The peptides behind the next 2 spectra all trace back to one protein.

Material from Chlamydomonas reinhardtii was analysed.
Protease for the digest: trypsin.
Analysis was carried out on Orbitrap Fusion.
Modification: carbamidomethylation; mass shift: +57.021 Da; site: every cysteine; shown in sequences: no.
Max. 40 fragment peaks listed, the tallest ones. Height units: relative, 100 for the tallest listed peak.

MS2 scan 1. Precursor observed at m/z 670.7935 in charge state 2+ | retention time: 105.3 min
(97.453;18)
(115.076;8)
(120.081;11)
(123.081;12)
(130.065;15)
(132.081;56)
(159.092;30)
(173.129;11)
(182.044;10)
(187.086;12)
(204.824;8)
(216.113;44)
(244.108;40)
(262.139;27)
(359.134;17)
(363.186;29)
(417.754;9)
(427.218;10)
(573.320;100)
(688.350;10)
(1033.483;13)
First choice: GWDM[Oxidation]FDPLTDK (99%)
Fragment matches:
120.081: immonium F
159.092: immonium W
216.113: a2
244.108: b2
262.139: y2
359.134: b3
363.186: y3
427.218: DPLT internal
573.320: y5
688.350: y6
1033.483: y9-64

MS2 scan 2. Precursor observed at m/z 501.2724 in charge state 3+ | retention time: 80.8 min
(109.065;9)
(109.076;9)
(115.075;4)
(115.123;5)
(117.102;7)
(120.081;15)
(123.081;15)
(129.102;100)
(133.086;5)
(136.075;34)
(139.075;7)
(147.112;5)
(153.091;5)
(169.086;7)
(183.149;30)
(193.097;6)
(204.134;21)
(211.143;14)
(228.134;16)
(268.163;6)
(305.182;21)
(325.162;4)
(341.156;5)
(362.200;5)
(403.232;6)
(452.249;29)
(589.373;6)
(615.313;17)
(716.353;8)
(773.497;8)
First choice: LKPLGYNTYFTGK (99%)
Fragment matches:
120.081: immonium F
129.102: y1-18
136.075: immonium Y
147.112: y1
204.134: y2
268.163: PLG internal
305.182: y3
452.249: y4
615.313: y5
716.353: y6

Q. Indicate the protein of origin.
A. Arylsulfatase (CHLRE_10g431800v5, A8IB85).

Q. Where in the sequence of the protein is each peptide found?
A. LKPLGYNTYFTGK (169-181), GWDMFDPLTDK (199-209).

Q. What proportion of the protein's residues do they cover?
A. 4%, that is 24 of 635 residues.